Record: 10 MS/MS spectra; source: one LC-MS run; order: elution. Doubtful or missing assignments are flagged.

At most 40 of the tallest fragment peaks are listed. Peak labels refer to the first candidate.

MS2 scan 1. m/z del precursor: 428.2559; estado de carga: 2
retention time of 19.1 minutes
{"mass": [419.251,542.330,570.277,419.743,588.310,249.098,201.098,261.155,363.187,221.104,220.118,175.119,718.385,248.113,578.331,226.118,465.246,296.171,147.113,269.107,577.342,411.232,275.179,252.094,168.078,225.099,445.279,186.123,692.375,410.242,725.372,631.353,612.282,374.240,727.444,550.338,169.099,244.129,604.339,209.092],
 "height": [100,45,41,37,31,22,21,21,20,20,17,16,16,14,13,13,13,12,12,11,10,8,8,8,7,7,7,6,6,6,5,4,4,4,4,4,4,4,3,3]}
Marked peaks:
m/z 147.113: y1
m/z 261.155: y2
m/z 374.240: y3
m/z 445.279: y4
m/z 542.330: y5
m/z 727.444: y7
m/z 411.232: b4
m/z 244.129: y2-NH3
m/z 168.078: b2-H2O
m/z 296.171: b3-H2O
m/z 465.246: b5-NH3
m/z 577.342: b6-H2O
m/z 578.331: b6-NH3
m/z 692.375: b7-NH3
m/z 419.251: precursor-H2O++
m/z 419.743: precursor-NH3++
m/z 169.099: internal-PA
m/z 186.123: internal-GK
Candidate: QGKPAINK 0.98
Modifications: none
Error: -0.2 ppm
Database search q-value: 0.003

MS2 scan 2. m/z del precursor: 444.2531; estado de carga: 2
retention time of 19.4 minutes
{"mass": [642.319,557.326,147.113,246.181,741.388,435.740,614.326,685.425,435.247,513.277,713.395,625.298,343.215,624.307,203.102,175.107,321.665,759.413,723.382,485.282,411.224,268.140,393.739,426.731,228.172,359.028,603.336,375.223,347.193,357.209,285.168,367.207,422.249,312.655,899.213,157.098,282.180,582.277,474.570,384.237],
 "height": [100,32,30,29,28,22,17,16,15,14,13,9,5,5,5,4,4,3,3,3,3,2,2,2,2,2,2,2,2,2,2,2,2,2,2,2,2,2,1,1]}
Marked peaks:
m/z 147.113: y1
m/z 246.181: y2
m/z 375.223: y3
m/z 603.336: y5
m/z 285.168: b2
m/z 384.237: b3
m/z 513.277: b4
m/z 642.319: b5
m/z 321.665: b5++
m/z 741.388: b6
m/z 228.172: y2-H2O
m/z 357.209: y3-H2O
m/z 268.140: b2-NH3
m/z 367.207: b3-NH3
m/z 624.307: b5-H2O
m/z 625.298: b5-NH3
m/z 312.655: b5-H2O++
m/z 723.382: b6-H2O
m/z 485.282: a4
m/z 614.326: a5
m/z 713.395: a6
m/z 435.247: precursor-H2O++
m/z 435.740: precursor-NH3++
Candidate: QRVEEVK 0.85
Modifications: none
Error: +5.0 ppm
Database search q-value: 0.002

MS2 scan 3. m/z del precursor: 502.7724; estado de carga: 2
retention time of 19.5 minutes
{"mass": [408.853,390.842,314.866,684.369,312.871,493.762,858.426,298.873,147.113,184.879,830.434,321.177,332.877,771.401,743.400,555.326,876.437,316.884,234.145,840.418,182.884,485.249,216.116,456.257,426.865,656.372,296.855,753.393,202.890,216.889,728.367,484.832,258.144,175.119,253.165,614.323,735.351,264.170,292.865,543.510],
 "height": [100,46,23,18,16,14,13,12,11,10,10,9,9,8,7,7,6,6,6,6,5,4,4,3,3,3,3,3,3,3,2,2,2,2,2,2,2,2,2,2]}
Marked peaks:
m/z 147.113: y1
m/z 234.145: y2
m/z 321.177: y3
m/z 735.351: y7
m/z 456.257: b4
m/z 555.326: b5
m/z 684.369: b6
m/z 771.401: b7
m/z 858.426: b8
m/z 253.165: b2-NH3
m/z 753.393: b7-H2O
m/z 840.418: b8-H2O
m/z 656.372: a6
m/z 743.400: a7
m/z 830.434: a8
m/z 493.762: precursor-H2O++
Candidate: LRGEVESSK 0.95
Modifications: none
Error: +0.4 ppm
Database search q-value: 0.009

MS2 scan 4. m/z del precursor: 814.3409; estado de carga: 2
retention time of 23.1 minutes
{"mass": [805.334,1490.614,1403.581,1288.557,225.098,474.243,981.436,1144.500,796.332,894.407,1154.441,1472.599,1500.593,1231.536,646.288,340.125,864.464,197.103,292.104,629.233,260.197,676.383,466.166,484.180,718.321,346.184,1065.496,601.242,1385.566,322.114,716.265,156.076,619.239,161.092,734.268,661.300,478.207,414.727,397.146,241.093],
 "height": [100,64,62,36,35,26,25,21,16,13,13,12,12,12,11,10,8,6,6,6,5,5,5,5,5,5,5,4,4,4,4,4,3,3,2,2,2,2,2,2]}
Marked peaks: no ion series assigned
Candidate: none found

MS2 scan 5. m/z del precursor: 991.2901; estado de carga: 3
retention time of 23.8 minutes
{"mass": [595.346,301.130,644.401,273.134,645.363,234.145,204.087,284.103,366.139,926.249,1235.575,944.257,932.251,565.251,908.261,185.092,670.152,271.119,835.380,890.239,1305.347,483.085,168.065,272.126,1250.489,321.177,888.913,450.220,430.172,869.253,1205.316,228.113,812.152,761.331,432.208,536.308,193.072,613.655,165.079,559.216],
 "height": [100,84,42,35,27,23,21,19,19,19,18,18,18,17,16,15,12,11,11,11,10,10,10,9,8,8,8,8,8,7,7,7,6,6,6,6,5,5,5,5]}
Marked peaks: no ion series assigned
Candidate: no confident match

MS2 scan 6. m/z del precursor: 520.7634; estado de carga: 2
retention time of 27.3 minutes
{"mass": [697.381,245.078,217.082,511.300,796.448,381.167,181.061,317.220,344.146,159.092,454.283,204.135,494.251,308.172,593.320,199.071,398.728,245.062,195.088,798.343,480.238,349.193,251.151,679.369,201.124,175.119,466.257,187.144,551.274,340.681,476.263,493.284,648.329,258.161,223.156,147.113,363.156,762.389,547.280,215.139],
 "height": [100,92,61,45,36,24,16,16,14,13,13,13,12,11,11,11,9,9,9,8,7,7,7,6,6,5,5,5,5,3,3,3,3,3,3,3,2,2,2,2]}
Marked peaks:
m/z 147.113: y1
m/z 204.135: y2
m/z 317.220: y3
m/z 454.283: y4
m/z 511.300: y5
m/z 697.381: y6
m/z 349.193: y6++
m/z 796.448: y7
m/z 398.728: y7++
m/z 245.078: b2
m/z 344.146: b3
m/z 340.681: y6-NH3++
m/z 217.082: a2
m/z 195.088: internal-GH
m/z 223.156: internal-HL-CO
m/z 251.151: internal-HL
m/z 308.172: internal-GHL
m/z 381.167: internal-WGH
m/z 480.238: internal-VWGH
m/z 494.251: internal-WGHL
m/z 159.092: immonium W
Candidate: DEVWGHLGK 0.99
Modifications: none
Error: +3.4 ppm
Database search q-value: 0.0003

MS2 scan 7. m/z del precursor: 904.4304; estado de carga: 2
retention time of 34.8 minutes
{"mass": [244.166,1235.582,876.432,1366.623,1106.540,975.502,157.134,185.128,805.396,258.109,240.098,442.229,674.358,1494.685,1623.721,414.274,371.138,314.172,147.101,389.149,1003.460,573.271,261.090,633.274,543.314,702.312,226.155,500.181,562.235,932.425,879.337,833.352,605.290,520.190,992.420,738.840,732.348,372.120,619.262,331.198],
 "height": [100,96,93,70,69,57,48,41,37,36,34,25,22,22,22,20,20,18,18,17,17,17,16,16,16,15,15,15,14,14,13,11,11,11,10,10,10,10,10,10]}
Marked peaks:
m/z 244.166: y2
m/z 414.274: y4
m/z 543.314: y5
m/z 674.358: y6
m/z 805.396: y7
m/z 876.432: y8
m/z 975.502: y9
m/z 1106.540: y10
m/z 1235.582: y11
m/z 1366.623: y12
m/z 1494.685: y13
m/z 1623.721: y14
m/z 185.128: b2
m/z 314.172: b3
m/z 442.229: b4
m/z 573.271: b5
m/z 702.312: b6
m/z 833.352: b7
m/z 932.425: b8
m/z 1003.460: b9
m/z 226.155: y2-H2O
m/z 738.840: y13-H2O++
m/z 157.134: a2
m/z 240.098: internal-EQ-H2O
m/z 258.109: internal-EQ
m/z 261.090: internal-ME
m/z 371.138: internal-EQM-H2O
m/z 389.149: internal-EQM
m/z 520.190: internal-QMEM
Candidate: AIEQMEMVAMMEGIPK 0.99
Modifications: none
Error: +4.1 ppm
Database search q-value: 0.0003

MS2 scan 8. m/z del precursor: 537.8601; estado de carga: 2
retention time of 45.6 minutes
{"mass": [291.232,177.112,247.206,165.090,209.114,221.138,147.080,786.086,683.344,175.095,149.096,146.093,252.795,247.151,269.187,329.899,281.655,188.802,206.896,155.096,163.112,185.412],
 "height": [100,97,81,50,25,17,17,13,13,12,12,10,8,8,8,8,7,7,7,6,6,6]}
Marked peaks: no ion series assigned
Candidate: unassigned

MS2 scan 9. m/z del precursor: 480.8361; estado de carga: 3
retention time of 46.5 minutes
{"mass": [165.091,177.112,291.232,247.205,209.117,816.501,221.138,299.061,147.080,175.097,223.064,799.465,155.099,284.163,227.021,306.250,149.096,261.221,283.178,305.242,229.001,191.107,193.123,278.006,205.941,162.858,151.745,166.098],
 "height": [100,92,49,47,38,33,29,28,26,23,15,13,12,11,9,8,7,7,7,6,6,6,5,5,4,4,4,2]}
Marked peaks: no ion series assigned
Candidate: unidentified

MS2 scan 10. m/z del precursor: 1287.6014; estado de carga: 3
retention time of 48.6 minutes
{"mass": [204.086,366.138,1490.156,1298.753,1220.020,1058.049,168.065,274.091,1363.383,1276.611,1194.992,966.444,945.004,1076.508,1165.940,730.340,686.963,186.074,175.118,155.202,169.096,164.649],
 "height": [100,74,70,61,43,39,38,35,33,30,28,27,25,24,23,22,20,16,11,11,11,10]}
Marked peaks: no ion series assigned
Candidate: none found

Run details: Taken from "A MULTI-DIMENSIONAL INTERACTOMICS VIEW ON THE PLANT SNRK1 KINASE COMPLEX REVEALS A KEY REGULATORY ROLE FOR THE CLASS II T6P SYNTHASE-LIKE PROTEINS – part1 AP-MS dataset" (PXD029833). Source species: Arabidopsis thaliana. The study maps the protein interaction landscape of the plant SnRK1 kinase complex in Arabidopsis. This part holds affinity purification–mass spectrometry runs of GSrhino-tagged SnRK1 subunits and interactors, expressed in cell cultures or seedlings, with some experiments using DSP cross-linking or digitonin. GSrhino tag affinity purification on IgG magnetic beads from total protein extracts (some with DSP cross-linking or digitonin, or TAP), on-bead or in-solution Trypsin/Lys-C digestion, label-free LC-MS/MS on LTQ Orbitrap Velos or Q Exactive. Proteins were proteolysed with trypsin.